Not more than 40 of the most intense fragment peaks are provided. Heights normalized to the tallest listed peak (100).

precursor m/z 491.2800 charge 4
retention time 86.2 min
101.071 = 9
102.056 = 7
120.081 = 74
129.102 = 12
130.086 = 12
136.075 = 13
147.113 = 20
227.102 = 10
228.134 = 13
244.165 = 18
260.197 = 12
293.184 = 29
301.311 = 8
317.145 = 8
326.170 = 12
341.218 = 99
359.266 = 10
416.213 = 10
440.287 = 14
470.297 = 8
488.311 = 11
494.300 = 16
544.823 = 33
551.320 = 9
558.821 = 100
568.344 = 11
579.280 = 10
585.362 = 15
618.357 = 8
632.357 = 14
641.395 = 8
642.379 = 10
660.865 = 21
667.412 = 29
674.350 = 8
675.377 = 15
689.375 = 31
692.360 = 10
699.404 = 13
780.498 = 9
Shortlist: {"LMRAIRVFEFGGPEVLK": 0.99}
Monoisotopic mass: 1961.0921 Da
Explained intensity: 56%
Bond coverage: 10 of 16
Taxon: Mus musculus
Neutral mass: 1961.091 Da
Order taken from the database: L1-I5, R6-F8
Marked peaks:
mz,ion
558.82,b9++
120.08,F immonium
689.38,b12++
293.18,b5++
660.87,b11++
147.11,y1
494.30,b8++
585.36,b5
632.36,b10++
699.40,y7
260.20,y2
326.17,int PEV
129.10,y1-H2O
130.09,y1-NH3
488.31,y4
227.10,int PE
359.27,y3
642.38,y6
470.30,y4-H2O
102.06,E immonium
Further peaks fit a co-eluting peptide: TSQVYLIVQVPPK, charge 3, m/z 491.29; its peaks: y2 244.17, b3 317.15, y3 341.22, b4 416.21, y4 440.29, y5 568.34, b5 579.28, y6 667.41, b6 692.36, y7 780.50

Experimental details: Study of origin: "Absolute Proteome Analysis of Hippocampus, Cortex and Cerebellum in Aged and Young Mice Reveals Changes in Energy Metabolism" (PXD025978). The sample was prepared from Mus musculus. Recorded for this sample: strain: C57BL/10J; extract: SDS lysate, MED FASP LysC and trypsin digest. Protease used: trypsin. Which instrument and fragmentation? Q Exactive HF and HCD.